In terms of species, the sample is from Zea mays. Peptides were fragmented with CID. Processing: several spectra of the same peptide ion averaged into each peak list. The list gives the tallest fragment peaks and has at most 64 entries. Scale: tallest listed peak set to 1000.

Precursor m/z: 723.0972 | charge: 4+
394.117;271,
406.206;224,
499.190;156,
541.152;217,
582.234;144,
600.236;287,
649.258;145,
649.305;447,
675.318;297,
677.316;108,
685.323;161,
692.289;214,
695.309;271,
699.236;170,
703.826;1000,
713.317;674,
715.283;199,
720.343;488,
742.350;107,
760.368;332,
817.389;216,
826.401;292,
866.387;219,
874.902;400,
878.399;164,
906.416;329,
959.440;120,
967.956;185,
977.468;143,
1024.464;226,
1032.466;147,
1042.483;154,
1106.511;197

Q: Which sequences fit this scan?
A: TMHETIIESVDNLGGSVEVTKEDEEK (99%)

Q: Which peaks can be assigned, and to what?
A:
mz,ion
703.826,y13^2+
713.317,b6
874.902,y16^2+
760.368,y14^2+
675.318,y12^2+
826.401,b7
600.236,b5
695.309,b6-H2O
1024.464,b9-H2O
866.387,y16-NH3^2+
817.389,y15^2+
1106.511,y9
967.956,y18^2+
878.399,y7
685.323,a6
499.190,b4
1042.483,b9
1032.466,y19^2+
649.258,y5
582.234,b5-H2O
977.468,y8
742.350,b13^2+